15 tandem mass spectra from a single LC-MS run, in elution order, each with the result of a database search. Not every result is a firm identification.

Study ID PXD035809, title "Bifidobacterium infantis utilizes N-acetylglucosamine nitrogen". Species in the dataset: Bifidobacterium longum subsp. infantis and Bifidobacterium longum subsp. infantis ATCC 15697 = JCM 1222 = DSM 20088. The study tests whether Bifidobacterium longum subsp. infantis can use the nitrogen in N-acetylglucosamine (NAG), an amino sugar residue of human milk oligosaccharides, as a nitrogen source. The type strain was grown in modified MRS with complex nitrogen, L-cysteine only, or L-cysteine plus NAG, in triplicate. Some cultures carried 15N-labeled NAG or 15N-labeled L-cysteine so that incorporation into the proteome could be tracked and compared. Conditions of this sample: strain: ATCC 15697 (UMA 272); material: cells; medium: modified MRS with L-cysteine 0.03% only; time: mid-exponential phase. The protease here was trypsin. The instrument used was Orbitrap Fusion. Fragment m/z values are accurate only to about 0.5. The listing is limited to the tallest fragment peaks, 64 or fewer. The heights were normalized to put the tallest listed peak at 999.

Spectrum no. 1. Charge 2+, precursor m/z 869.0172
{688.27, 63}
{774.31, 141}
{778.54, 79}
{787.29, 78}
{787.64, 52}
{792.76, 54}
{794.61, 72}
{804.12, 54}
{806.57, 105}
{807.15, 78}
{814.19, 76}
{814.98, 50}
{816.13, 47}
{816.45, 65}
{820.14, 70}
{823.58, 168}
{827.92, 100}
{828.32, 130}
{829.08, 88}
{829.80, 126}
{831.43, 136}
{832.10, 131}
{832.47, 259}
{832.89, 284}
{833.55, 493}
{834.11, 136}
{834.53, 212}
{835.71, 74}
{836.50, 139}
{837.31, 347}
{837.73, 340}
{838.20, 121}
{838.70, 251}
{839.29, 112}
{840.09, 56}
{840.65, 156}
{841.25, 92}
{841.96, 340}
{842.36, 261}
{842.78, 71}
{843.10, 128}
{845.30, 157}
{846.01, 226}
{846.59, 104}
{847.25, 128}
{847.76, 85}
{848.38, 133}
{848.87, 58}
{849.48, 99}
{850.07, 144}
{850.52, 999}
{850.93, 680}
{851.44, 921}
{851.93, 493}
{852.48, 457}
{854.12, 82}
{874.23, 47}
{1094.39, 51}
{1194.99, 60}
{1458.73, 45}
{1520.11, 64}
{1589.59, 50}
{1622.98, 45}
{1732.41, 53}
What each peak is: -
Interpretation: no confident match
Measured neutral mass: 1736.020 Da

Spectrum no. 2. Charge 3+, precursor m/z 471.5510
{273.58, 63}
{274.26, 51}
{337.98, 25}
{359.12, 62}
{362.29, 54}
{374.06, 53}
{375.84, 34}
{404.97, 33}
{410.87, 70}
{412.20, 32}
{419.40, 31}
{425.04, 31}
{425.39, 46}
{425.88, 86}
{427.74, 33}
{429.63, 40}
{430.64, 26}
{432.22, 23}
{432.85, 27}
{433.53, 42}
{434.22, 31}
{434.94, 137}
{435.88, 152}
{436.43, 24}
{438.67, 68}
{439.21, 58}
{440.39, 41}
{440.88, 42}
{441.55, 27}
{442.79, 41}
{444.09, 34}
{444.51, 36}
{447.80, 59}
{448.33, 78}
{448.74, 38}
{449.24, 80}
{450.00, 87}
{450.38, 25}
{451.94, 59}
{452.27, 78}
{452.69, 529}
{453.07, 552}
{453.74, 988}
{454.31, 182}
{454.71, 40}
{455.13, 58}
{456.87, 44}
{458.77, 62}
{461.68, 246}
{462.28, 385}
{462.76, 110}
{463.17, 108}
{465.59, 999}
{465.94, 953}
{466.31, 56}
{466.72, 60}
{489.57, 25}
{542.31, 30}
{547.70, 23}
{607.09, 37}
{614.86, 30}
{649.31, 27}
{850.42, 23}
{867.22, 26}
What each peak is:
  465.59 prec-H2O³⁺
Interpretation: EAEAHEAEDKQR
Match confidence: very weak, 25%
Could also be: none of these - moderate, 75%
Measured neutral mass: 1411.631 Da

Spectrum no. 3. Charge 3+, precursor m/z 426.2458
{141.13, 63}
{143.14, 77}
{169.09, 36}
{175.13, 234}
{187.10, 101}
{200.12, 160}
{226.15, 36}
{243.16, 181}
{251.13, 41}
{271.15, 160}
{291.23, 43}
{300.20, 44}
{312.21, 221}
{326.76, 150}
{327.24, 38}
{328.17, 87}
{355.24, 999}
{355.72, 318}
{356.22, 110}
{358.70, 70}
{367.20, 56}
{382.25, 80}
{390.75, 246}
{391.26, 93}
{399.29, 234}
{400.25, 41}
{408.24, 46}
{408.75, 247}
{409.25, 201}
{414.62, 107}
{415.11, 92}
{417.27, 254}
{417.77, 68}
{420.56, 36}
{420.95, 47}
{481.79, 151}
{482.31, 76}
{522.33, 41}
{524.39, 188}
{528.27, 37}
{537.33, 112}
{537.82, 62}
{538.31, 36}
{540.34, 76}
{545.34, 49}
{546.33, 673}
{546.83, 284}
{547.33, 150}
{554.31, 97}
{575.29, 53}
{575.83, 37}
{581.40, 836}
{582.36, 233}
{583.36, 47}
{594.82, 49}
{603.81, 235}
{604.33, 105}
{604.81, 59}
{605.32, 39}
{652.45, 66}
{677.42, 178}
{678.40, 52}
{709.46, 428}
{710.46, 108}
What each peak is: -
Interpretation: no peptide assigned
Measured neutral mass: 1275.716 Da

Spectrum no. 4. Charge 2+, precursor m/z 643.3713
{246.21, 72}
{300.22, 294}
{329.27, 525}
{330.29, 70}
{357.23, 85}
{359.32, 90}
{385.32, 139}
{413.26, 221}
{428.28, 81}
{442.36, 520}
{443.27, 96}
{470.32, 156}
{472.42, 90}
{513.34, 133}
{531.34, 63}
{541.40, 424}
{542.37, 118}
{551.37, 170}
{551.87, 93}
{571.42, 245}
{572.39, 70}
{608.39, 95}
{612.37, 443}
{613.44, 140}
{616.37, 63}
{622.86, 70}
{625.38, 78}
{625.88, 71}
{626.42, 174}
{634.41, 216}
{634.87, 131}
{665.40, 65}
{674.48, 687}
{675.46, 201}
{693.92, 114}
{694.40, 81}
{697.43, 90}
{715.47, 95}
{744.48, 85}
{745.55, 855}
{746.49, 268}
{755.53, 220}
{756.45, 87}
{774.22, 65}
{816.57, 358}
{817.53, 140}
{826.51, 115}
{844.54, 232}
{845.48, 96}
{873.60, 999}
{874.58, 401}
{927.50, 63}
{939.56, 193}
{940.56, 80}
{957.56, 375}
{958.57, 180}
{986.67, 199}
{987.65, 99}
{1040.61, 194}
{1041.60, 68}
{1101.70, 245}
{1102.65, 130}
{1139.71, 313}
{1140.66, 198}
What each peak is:
  873.60 y8
  874.58 y8 iso1
  1139.71 b11
  300.22 y3-NH3
  413.26 b4
  755.53 b7
  634.41 prec-H2O²⁺
  1140.66 b11 iso1
  1040.61 b10
  385.32 a4
  513.34 y5-H2O
  246.21 y2
  1041.60 b10 iso1
  531.34 y5
Interpretation: LTVVVENVDAVK
Match confidence: very weak, 30%
Could also be: none of these - moderate, 70%
Measured neutral mass: 1284.728 Da

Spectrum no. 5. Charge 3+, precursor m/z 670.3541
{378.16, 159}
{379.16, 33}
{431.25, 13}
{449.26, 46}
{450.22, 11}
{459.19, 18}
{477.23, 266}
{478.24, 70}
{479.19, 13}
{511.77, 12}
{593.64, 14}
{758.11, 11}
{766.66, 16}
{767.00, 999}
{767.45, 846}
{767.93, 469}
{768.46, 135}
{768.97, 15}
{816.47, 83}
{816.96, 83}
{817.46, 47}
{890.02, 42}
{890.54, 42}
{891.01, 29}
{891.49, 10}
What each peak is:
  767.00 y14²⁺
  477.23 b4
  378.16 b3
  816.47 y15²⁺
  478.24 b4 iso1
  449.26 a4
  890.02 y16²⁺
  379.16 b3 iso1
Interpretation: DDFVPTPVVSQAILTHNR
Match confidence: weak, 60%
Could also be: none of these - weak, 40%
Measured neutral mass: 2008.040 Da

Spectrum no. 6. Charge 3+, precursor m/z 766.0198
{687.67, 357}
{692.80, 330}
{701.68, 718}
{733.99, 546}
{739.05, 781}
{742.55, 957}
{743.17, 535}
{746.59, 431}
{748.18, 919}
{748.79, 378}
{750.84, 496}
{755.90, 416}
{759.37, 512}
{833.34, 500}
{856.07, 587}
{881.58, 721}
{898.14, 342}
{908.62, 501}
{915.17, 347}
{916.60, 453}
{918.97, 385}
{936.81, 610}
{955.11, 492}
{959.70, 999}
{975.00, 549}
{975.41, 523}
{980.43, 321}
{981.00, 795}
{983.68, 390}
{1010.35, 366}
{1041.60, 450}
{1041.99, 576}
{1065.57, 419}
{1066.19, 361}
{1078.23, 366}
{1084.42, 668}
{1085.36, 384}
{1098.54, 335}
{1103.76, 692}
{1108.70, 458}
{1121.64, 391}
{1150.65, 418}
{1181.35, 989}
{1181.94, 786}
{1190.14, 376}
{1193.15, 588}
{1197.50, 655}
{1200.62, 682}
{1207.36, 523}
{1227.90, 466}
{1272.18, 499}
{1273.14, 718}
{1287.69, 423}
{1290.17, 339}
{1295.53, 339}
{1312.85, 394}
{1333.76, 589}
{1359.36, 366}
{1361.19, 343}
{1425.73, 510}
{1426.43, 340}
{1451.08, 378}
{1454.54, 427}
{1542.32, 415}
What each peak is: -
Interpretation: unknown
Measured neutral mass: 2295.038 Da

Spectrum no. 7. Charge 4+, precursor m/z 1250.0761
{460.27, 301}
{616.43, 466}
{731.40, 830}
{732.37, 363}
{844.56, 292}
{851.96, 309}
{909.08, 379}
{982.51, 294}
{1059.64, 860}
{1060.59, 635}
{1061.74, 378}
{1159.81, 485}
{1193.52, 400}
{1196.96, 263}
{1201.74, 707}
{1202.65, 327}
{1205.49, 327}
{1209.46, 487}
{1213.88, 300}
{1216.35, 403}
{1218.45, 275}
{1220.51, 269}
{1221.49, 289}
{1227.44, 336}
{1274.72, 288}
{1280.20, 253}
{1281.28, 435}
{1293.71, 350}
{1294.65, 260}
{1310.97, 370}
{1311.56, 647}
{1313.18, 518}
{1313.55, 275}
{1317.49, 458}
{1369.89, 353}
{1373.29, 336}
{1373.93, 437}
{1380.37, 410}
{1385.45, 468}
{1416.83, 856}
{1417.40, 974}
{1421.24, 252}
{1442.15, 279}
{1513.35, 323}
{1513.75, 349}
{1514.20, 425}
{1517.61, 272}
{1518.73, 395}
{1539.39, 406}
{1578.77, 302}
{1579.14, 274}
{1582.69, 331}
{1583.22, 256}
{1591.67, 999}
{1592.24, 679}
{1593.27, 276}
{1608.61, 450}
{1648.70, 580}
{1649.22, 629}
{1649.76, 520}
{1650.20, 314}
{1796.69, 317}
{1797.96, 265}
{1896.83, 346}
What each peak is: -
Interpretation: unassigned
Measured neutral mass: 4996.275 Da

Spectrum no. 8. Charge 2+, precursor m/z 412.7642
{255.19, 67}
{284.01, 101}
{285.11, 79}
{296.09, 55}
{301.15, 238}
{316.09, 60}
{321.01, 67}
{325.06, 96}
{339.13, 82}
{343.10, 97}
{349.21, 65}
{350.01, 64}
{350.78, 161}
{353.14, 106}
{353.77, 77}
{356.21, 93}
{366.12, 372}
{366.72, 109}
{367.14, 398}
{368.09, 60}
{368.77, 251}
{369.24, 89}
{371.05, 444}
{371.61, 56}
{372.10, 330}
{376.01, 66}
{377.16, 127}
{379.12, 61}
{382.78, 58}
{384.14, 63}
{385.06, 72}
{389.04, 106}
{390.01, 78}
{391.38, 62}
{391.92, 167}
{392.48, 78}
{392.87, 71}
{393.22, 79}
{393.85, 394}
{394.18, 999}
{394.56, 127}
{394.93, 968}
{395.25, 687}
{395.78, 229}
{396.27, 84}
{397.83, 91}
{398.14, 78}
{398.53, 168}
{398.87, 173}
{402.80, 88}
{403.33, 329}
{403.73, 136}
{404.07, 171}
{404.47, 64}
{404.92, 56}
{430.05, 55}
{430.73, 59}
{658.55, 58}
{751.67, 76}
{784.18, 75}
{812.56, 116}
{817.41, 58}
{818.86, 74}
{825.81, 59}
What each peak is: -
Interpretation: no confident match
Measured neutral mass: 823.514 Da

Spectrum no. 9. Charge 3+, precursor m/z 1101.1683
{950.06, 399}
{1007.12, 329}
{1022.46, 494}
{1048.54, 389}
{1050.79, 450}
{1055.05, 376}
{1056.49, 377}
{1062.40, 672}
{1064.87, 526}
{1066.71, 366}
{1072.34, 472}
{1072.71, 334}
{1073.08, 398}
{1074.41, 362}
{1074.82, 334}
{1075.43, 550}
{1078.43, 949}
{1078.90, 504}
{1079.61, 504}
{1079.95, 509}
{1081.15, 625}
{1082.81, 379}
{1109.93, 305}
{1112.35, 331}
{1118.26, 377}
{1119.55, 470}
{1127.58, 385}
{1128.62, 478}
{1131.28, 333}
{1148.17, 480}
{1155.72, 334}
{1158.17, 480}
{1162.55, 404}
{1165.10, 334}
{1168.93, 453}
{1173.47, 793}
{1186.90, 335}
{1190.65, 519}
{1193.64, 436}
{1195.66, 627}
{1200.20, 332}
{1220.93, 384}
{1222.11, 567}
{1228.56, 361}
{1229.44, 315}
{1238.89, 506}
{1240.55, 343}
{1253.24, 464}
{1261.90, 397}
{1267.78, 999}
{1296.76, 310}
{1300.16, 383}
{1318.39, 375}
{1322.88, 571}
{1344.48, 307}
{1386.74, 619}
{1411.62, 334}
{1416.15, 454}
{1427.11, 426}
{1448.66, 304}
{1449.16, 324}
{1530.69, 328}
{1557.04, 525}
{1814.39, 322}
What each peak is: -
Interpretation: no reliable match
Measured neutral mass: 3300.483 Da

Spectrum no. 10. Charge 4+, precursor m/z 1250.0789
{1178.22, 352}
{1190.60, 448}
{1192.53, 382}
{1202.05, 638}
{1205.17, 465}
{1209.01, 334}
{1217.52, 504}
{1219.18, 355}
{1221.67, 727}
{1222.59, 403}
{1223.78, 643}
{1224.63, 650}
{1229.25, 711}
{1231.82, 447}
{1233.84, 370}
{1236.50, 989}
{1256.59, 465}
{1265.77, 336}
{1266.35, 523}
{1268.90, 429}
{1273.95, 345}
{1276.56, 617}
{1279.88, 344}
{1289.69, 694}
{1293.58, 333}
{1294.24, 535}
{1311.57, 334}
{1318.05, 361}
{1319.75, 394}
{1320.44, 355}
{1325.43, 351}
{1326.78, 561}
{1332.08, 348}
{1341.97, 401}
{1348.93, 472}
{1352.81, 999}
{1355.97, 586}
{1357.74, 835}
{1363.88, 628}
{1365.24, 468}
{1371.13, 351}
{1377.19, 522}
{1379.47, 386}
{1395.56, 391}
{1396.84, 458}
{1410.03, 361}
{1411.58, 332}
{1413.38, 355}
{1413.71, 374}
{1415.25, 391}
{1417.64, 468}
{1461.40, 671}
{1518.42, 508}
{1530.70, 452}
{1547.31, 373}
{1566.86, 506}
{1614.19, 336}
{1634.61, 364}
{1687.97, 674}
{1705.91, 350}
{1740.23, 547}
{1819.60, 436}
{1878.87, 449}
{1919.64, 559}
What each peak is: -
Interpretation: no reliable match
Measured neutral mass: 4996.286 Da

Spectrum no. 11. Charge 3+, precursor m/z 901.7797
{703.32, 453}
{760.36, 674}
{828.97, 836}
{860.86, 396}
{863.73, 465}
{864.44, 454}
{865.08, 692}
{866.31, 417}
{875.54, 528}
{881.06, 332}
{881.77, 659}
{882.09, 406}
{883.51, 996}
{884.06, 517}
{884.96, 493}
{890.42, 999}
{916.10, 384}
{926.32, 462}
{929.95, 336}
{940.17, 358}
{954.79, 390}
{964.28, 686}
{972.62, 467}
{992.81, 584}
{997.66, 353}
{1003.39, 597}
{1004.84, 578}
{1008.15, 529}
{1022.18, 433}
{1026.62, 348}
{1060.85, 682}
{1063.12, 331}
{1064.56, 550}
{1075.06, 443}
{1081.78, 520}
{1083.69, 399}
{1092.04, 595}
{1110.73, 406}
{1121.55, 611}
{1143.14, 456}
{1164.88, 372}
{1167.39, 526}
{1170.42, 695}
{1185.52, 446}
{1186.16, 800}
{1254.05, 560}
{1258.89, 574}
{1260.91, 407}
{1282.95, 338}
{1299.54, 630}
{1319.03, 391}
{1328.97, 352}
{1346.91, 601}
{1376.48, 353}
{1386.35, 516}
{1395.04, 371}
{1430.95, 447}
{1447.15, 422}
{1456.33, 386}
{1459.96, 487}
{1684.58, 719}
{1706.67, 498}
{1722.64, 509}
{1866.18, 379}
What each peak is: -
Interpretation: no confident match
Measured neutral mass: 2702.317 Da

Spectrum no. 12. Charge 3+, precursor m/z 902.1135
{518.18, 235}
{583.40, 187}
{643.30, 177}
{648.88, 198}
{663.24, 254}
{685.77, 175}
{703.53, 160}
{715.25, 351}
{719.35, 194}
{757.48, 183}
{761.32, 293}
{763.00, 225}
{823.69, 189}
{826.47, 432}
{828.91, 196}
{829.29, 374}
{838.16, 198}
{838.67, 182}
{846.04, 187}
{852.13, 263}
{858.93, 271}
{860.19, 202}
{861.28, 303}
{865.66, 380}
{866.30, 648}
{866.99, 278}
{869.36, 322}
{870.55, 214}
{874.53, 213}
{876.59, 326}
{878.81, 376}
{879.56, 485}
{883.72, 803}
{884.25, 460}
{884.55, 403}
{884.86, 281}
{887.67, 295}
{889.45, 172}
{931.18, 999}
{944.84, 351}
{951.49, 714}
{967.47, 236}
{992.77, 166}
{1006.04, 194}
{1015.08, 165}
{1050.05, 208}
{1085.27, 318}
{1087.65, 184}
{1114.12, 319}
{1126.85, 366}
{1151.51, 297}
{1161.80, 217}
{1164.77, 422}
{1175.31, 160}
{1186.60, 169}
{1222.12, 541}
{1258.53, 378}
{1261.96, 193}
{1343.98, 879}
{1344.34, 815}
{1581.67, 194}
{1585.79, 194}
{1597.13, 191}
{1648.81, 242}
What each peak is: -
Interpretation: unidentified
Measured neutral mass: 2703.319 Da

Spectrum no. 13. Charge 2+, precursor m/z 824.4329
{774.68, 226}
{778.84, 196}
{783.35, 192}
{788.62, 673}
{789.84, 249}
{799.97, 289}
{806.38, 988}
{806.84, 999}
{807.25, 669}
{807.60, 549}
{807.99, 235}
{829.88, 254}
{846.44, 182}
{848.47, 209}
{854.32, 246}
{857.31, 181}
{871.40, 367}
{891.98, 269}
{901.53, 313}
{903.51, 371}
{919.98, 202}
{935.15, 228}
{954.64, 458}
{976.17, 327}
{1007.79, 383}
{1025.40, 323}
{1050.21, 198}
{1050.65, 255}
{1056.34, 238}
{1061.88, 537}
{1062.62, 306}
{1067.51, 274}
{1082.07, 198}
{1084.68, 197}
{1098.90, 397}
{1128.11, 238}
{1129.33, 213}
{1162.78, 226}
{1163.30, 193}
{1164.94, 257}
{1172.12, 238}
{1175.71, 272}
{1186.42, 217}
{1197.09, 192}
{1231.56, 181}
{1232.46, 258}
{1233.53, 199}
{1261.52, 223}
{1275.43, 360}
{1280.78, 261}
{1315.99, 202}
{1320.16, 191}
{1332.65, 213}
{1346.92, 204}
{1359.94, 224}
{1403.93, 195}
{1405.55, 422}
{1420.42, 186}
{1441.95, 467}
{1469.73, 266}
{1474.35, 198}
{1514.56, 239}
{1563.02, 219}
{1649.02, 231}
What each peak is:
  788.62 y7
  1275.43 y11
  1162.78 y10
  1346.92 y12
Interpretation: EGDALARFRLGGTER
Match confidence: weak, 50%
Could also be: none of these - weak, 50%
Measured neutral mass: 1646.851 Da

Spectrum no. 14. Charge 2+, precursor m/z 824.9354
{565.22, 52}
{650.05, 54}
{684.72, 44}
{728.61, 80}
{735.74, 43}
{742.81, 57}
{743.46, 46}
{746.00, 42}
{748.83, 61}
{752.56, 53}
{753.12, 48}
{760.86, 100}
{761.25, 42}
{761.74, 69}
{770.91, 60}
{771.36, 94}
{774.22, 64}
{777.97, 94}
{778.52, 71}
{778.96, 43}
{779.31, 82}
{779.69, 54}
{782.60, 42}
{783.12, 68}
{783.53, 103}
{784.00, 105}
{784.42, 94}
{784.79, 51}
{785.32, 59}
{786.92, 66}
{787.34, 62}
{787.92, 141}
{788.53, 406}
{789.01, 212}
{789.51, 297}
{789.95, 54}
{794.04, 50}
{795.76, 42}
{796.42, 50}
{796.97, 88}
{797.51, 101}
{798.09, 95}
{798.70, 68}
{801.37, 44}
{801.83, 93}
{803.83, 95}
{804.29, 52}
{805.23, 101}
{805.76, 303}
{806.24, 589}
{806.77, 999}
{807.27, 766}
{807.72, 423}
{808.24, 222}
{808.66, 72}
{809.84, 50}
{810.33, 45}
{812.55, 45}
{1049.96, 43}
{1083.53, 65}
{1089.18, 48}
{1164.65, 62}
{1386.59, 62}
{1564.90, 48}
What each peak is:
  1083.53 y11
Interpretation: FRLC[+45.9877]EIGLAPGTGLR
Match confidence: very weak, 25%
Could also be: none of these - moderate, 75%
Measured neutral mass: 1647.856 Da

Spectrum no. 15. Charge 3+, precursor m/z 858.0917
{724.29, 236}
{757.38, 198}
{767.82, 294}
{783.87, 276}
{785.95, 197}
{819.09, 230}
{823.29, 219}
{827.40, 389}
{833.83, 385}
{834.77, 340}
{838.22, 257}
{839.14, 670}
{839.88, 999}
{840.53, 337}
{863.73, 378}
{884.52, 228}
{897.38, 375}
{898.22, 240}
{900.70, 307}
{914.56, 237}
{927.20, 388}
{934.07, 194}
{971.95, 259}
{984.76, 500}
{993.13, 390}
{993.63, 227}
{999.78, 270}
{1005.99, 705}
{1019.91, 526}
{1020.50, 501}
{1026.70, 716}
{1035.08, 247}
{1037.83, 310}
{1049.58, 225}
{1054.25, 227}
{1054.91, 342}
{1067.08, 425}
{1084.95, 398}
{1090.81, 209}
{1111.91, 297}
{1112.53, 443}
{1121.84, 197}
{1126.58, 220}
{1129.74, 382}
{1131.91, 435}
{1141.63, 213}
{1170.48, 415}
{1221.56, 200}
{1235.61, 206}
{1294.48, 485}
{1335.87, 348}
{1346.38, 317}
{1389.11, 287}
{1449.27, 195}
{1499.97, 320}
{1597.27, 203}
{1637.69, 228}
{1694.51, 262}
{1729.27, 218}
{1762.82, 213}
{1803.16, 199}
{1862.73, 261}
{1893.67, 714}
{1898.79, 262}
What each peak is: -
Interpretation: no confident match
Measured neutral mass: 2571.253 Da